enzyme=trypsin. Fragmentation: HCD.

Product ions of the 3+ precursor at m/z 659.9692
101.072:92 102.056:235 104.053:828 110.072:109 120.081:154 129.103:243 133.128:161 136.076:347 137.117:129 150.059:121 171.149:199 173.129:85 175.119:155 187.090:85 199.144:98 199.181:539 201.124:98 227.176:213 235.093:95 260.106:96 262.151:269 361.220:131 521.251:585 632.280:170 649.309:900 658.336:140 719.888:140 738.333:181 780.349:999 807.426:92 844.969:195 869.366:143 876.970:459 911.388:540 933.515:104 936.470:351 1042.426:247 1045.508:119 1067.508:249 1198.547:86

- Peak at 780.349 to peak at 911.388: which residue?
  Difference 131.039, in line with methionine (M) (residue mass 131.040).

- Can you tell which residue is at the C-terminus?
  R = arginine.

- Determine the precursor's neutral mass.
  1976.886 Da, calculated as (m/z − 1.00728) × 3.

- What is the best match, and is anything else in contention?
  VVKETSYEMMMQC[Carbamidomethyl]VSR (0.99)

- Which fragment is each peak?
  175.119 = y1; 262.151 = y2; 361.220 = y3; 521.251 = y4; 649.309 = y5; 780.349 = y6; 911.388 = y7; 1042.426 = y8; 199.144 = b2; 807.426 = b7; 936.470 = b8; 1067.508 = b9; 1198.547 = b10; 632.280 = y5-NH3; 171.149 = a2; 260.106 = internal-MQ; 101.072 = Imm-Q; 102.056 = Imm-E; 104.053 = Imm-M; 136.076 = Imm-Y

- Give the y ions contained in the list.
  y1, y2, y3, y4, y5, y6, y7 and y8.

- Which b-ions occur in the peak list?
  b2, b7, b8, b9 and b10.